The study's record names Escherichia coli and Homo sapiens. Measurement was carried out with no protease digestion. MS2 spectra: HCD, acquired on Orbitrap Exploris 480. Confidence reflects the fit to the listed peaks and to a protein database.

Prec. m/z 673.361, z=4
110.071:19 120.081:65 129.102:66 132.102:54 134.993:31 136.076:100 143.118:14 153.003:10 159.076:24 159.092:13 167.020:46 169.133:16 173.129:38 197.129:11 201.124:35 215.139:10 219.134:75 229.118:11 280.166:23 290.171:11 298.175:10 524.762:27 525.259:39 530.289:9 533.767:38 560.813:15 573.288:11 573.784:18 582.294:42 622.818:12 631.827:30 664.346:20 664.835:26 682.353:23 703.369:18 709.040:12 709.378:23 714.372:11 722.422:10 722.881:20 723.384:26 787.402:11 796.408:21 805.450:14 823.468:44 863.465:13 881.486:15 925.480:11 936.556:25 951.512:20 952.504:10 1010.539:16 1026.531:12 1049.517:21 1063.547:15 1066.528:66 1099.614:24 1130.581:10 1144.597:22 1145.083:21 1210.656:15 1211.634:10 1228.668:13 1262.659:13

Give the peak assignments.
[(132.102, "y1"), (219.134, "y2"), (290.171, "y3"), (722.422, "y6"), (823.468, "y7"), (936.556, "y8"), (1099.614, "y9"), (1228.668, "y10"), (723.384, "b6"), (1066.528, "b9"), (533.767, "b9(2+)"), (582.294, "b10(2+)"), (1262.659, "b11"), (631.827, "b11(2+)"), (682.353, "b12(2+)"), (796.408, "b14(2+)"), (709.040, "b18(3+)"), (1144.597, "b19(2+)"), (201.124, "y2-18"), (805.450, "y7-18"), (1210.656, "y10-18"), (1211.634, "y10-17"), (1026.531, "y18-17(2+)"), (524.762, "b9-18(2+)"), (525.259, "b9-17(2+)"), (573.288, "b10-18(2+)"), (573.784, "b10-17(2+)"), (622.818, "b11-18(2+)"), (722.881, "b13-18(2+)"), (787.402, "b14-18(2+)"), (925.480, "b16-18(2+)"), (159.076, "internal-AS"), (169.133, "internal-PV-28"), (197.129, "internal-PV"), (215.139, "internal-LT"), (229.118, "internal-VE"), (280.166, "internal-PVT-18"), (298.175, "internal-PVT"), (110.071, "imm H"), (136.076, "imm Y"), (709.378, "b18(3+) 13C")]

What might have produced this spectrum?
QSHRLTVEDPVTVEYITRYIASL
Posterior probability: 0.99

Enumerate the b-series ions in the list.
b6, b9, b10, b11, b12, b14, b18 and b19.

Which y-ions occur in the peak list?
y1, y2, y3, y6, y7, y8, y9 and y10.

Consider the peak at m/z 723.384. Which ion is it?
Peak m/z 723.384 -> b6: the first 6 residues (QSHRLT), charge 1+.